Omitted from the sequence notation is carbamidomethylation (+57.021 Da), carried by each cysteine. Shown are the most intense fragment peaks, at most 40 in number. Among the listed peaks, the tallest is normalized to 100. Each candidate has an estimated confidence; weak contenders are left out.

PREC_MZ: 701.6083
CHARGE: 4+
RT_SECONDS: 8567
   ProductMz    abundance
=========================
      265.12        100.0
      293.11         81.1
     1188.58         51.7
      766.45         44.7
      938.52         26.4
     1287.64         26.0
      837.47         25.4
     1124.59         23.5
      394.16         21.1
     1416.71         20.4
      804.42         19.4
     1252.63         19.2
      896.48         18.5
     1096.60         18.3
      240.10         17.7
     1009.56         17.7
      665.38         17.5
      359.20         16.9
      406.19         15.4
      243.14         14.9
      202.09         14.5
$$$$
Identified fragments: 265.12 [a2] | 293.11 [b2] | 394.16 [TYE internal] | 406.19 [b3] | 665.38 [y5] | 766.45 [y6] | 804.42 [b6] | 837.47 [y7] | 938.52 [y8] | 1009.56 [y9] | 1096.60 [y10] | 1188.58 [b10] | 1287.64 [b11] | 1416.71 [b12]
Plausible peptides:
#1 YELELRPTGEVEQYSATATYELLK - 99%
Modifications: none | Error: +2.8 ppm | Bond coverage: 12 of 23 | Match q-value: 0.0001 | Observed mass: 2802.404 Da | Residues the ladder does not order: Y1-E2, E4-R6, P7-E10, Q13-Y14, Y20-K24

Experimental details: Digestion: trypsin. MS/MS acquired on Q Exactive Plus.